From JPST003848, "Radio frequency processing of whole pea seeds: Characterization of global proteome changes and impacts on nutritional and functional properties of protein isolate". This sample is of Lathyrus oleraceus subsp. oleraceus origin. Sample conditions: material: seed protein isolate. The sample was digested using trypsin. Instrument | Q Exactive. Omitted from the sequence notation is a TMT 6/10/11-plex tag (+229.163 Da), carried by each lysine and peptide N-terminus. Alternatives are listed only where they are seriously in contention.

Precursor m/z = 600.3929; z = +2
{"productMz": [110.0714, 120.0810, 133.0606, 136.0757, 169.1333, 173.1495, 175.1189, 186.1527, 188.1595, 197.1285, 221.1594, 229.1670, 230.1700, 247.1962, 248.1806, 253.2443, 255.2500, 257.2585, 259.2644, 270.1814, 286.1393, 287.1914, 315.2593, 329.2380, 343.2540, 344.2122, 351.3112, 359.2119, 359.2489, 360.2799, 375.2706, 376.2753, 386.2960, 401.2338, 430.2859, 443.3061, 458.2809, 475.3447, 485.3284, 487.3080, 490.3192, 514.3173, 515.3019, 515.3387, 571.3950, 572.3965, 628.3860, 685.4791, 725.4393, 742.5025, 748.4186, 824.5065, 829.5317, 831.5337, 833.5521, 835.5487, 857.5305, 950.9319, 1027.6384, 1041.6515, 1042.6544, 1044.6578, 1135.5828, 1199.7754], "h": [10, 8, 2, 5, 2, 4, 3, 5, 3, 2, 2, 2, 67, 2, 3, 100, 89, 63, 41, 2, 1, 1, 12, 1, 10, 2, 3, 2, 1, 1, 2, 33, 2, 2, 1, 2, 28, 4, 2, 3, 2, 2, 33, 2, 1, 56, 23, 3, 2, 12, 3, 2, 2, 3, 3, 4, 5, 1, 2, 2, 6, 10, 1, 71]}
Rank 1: IDGLPVK (confidence 0.99)
Modifications: only the fixed ones
Monoisotopic mass: 1198.7691 Da
Mass error: +1.8 ppm
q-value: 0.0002
Marked peaks: 376.2753 y1+, 475.3447 y2+, 572.3965 y3+, 685.4791 y4+, 742.5025 y5+, 857.5305 y6+, 343.2540 b1+, 458.2809 b2+, 515.3019 b3+, 628.3860 b4+, 725.4393 b5+, 824.5065 b6+, 359.2489 y1-NH3+, 315.2593 a1+, 430.2859 a2+, 487.3080 a3+, 1199.7754 p+, 286.1393 DGL internal, 230.1700 tag ion